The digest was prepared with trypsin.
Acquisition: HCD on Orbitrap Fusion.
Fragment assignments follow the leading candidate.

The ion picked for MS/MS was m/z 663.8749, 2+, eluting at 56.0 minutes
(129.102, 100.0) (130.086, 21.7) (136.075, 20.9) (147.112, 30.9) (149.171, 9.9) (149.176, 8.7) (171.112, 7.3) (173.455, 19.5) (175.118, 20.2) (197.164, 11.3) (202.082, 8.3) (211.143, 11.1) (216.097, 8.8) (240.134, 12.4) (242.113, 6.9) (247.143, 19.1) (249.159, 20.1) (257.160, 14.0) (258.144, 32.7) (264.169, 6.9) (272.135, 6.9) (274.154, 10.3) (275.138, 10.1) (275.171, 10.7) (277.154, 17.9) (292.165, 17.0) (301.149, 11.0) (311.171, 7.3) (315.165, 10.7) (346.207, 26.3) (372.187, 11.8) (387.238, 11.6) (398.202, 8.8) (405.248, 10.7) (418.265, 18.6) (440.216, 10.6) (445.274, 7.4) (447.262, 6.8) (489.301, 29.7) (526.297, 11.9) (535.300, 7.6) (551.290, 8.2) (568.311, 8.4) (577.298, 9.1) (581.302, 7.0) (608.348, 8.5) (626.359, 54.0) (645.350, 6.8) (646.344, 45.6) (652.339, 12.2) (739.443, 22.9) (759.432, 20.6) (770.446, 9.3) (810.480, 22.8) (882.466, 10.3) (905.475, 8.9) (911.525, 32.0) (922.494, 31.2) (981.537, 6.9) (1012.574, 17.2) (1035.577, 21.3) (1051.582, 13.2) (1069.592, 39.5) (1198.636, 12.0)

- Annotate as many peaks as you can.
  147.11  y1
275.17  y2
346.21  y3
445.27  y4
646.34  y6
759.43  y7
922.49  y8
1035.58  y9
1198.64  y10
292.17  b2
405.25  b3
568.31  b4
882.47  b7
981.54  b8
129.10  y1-H2O
130.09  y1-NH3
257.16  y2-H2O
258.14  y2-NH3
315.17  y6-NH3++
905.48  y8-NH3
274.15  b2-H2O
275.14  b2-NH3
387.24  b3-H2O
551.29  b4-NH3
264.17  a2
301.15  int SNV
372.19  int SNVA
440.22  int YIY
136.08  imm. Y

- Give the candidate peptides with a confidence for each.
  1) KYIYISNVAQK 99%

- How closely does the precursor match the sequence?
  The deviation from the calculated m/z of 663.8744 is +0.7 ppm.

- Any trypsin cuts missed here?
  It contains 1, located after K1.

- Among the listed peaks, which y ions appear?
  y1, y2, y3, y4, y6, y7, y8, y9 and y10.